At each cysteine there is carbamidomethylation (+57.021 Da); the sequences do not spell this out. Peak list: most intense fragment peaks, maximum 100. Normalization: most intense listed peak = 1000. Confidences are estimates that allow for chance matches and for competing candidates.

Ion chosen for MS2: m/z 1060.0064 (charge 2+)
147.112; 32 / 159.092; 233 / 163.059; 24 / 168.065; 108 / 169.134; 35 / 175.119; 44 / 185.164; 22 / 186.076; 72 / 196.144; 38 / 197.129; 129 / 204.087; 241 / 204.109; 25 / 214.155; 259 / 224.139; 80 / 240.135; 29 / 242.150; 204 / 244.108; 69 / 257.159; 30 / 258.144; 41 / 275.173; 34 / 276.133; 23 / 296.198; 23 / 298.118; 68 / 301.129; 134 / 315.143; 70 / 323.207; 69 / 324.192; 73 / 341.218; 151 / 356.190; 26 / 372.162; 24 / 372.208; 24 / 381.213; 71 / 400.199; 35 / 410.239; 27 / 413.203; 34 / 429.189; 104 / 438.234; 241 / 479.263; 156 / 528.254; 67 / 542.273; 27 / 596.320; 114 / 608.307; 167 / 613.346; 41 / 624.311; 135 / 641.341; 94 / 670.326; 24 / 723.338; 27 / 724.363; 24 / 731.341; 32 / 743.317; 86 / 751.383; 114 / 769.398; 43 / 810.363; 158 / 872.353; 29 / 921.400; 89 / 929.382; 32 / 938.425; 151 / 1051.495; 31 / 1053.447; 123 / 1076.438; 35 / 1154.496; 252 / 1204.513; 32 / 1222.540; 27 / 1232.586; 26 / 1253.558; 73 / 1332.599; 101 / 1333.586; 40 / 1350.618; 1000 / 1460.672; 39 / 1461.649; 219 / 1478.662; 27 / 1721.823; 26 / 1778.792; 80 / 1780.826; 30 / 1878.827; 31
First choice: QLVGGWQPVTDQSDEGFQK (confidence 99%)
Cleavages seen: 14 of 18
Order taken from the database: Q1-L2, G4-W6, G16-F17
Assignments:
  147.11 y1
  159.09 imm(W)
  169.13 int PV-CO
  197.13 int PV
  214.16 a2
  224.14 b2-H2O
  242.15 b2
  244.11 int GW
  257.16 y2-H2O
  258.14 y2-NH3
  275.17 y2
  276.13 int FQ
  301.13 int GGW
  315.14 int WQ
  323.21 b3-H2O
  324.19 b3-NH3
  341.22 b3
  381.21 b4-NH3
  400.20 int VGGW
  413.20 int PVTD
  429.19 int GGWQ
  438.23 b5-NH3
  479.26 y4
  608.31 y5
  613.35 a6
  624.31 b6-NH3
  641.34 b6
  723.34 y6
  731.34 y13-NH3++
  751.38 b7-H2O
  769.40 b7
  810.36 y7
  921.40 y8-NH3
  938.43 y8
  1051.50 p-NH3++
  1053.45 y9
  1154.50 y10
  1253.56 y11
  1332.60 y12-H2O
  1333.59 y12-NH3
  1350.62 y12
  1460.67 y13-H2O
  1461.65 y13-NH3
  1478.66 y13
  1778.79 y16

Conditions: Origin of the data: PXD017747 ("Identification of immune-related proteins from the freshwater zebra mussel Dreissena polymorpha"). Organism(s): Dreissena polymorpha. The enzyme used for digestion was trypsin. Spectrometer: Q Exactive HF.